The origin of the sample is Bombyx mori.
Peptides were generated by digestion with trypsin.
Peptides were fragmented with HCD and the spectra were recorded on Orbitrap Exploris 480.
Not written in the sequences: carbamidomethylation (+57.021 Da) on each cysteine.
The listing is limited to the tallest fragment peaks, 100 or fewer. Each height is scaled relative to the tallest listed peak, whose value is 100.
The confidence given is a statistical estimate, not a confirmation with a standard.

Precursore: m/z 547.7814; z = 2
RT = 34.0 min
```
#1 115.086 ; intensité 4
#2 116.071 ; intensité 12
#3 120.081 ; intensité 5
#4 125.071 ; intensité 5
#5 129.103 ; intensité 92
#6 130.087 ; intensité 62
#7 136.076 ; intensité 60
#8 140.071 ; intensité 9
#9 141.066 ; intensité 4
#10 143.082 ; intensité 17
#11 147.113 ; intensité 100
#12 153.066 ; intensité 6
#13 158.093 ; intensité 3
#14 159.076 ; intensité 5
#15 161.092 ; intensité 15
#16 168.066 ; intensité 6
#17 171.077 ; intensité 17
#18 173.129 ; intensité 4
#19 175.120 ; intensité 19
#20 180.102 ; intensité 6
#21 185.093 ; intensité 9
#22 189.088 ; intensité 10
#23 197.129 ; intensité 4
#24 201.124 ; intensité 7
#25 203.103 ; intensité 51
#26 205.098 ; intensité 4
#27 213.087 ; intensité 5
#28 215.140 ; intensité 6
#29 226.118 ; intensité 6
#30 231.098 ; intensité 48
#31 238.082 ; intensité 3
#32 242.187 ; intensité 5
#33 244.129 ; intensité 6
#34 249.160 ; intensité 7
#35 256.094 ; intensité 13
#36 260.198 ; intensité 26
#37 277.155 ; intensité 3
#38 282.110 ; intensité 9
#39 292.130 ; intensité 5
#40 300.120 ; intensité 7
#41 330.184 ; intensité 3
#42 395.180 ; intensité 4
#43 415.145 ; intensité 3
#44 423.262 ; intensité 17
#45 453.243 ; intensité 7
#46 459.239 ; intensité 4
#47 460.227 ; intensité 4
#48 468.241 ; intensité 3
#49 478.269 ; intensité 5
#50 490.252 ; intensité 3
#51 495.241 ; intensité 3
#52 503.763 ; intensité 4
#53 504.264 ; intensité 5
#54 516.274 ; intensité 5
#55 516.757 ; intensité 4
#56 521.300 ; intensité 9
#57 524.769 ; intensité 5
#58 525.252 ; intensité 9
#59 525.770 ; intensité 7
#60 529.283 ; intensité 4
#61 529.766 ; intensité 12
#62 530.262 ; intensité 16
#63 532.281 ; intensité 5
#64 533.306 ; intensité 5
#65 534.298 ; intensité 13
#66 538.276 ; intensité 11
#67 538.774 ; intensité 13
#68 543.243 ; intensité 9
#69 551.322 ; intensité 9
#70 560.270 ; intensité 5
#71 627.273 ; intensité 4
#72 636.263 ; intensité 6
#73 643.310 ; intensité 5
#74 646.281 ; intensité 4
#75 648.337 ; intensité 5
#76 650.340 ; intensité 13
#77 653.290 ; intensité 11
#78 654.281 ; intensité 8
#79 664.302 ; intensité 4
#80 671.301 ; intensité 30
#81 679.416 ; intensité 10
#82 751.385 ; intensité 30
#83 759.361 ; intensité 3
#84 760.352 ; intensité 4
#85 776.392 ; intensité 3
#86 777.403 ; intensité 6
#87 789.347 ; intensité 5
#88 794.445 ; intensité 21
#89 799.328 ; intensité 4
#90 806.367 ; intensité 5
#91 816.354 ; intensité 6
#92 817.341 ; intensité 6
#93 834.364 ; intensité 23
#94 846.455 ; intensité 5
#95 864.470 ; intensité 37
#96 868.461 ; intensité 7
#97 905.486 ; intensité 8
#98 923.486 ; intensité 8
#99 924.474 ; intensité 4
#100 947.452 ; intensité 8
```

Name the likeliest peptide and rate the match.
TELTESSTVK
Confidence: very strong, 99%

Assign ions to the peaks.
129.10 y1-H2O, 130.09 y1-NH3, 147.11 y1, 203.10 a2, 213.09 b2-H2O, 231.10 b2, 504.26 y5-NH3, 521.30 y5, 538.77 p-H2O^2+, 650.34 y6, 751.39 y7, 846.46 y8-H2O, 864.47 y8